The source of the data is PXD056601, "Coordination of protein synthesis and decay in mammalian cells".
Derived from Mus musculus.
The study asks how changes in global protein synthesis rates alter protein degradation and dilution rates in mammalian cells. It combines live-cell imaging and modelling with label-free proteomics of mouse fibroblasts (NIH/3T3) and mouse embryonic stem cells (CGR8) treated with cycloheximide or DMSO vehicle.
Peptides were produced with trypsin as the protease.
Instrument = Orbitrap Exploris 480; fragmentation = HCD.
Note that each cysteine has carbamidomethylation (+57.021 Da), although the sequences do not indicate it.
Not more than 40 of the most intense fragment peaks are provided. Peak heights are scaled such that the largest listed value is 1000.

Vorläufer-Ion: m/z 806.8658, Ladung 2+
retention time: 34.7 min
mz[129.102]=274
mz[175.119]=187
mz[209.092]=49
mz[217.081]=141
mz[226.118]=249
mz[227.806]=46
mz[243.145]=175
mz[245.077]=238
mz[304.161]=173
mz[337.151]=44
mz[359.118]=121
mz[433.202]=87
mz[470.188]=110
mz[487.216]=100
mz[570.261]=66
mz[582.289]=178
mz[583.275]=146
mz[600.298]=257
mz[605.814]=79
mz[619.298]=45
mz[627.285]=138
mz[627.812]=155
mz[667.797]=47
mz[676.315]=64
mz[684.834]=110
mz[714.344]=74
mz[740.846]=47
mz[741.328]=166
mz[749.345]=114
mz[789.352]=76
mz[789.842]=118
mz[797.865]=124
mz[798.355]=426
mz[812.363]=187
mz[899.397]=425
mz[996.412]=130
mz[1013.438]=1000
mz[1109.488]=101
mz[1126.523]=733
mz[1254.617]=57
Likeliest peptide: DENKLNSANGHEER - very strong, 99%
Modifications: none | Molecular formula: C63H101N23O27 | Precursor mass error: -4.1 ppm | Intensity explained: 84% | Bonds covered: 12 of 13 | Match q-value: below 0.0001 | Source protein: RNA-binding protein 39 (Rbm39, Q8VH51) | Protein's organism: Mus musculus | Precursor neutral mass: 1611.717 Da | Residues the ladder does not order: D1-E2
Marked peaks: 175.119 -> y1, 217.081 -> a2, 243.145 -> internal NK, 245.077 -> b2, 304.161 -> y2, 359.118 -> b3, 433.202 -> y3, 470.188 -> b4-17, 487.216 -> b4, 570.261 -> y4, 582.289 -> b5-18, 583.275 -> b5-17, 600.298 -> b5, 619.298 -> y11-17^2+, 627.285 -> y5, 627.812 -> y11^2+, 676.315 -> y12-17^2+, 684.834 -> y12^2+, 714.344 -> b6, 740.846 -> y13-17^2+, 741.328 -> y6, 797.865 -> precursor-18^2+, 798.355 -> precursor-17^2+, 812.363 -> y7, 899.397 -> y8, 996.412 -> y9-17, 1013.438 -> y9, 1109.488 -> y10-17, 1126.523 -> y10, 1254.617 -> y11